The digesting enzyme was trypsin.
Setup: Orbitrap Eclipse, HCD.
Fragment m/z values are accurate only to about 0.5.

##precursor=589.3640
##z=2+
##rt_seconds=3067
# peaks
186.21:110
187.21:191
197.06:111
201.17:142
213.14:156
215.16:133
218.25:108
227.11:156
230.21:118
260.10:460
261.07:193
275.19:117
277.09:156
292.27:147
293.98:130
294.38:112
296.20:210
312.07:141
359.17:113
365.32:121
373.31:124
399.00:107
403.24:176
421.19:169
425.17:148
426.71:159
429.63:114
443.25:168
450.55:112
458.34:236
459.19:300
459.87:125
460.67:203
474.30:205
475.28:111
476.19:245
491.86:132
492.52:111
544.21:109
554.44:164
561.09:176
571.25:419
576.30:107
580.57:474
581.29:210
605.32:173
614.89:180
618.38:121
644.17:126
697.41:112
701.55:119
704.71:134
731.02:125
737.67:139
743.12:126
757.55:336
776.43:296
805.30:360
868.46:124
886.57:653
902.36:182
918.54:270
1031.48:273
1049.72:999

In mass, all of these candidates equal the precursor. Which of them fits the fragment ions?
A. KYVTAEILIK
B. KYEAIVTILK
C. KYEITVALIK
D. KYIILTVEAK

Option: B; peptide: KYEAIVTILK. Matching b and y ions: 11 for A, 16 for B, 13 for C and 5 for D.

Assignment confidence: high
Peak identities:
260.10: y2
275.19: b2-17
292.27: b2
373.31: y3
403.24: b3-18
421.19: b3
474.30: y4
580.57: parent-18(2+)
605.32: b5
757.55: y7
805.30: b7
886.57: y8
918.54: b8
1049.72: y9